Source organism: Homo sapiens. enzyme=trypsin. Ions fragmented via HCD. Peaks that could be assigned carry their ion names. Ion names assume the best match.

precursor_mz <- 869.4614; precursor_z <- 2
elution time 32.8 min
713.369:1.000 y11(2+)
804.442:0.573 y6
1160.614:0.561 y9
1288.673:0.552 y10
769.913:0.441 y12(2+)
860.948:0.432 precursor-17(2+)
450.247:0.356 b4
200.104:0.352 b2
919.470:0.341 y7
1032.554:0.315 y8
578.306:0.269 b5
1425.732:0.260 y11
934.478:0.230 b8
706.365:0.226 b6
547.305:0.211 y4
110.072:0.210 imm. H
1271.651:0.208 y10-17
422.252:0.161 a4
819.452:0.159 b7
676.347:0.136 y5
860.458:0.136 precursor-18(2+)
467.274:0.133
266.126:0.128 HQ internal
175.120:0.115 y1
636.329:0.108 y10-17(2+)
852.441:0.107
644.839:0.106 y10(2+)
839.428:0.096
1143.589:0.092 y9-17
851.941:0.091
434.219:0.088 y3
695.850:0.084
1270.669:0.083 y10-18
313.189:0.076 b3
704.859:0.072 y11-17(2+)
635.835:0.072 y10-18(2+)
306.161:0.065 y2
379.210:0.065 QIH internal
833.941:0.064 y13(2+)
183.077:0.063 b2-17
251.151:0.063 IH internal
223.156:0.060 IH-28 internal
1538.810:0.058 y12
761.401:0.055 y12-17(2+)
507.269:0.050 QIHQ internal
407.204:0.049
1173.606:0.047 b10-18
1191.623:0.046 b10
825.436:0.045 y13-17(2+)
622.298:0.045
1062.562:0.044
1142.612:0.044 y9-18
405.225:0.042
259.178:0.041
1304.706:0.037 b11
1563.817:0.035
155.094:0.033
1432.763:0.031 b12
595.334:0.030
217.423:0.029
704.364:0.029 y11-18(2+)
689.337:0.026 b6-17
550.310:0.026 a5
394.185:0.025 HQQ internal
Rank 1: AQIHQQIDKELQMR
Estimated confidence: almost certain, 99%
Monoisotopic mass: 1736.8992 Da | Protein match: Rhophilin-1 (RHPN1, Q8TCX5) | Location: 38-51 | Organism: Homo sapiens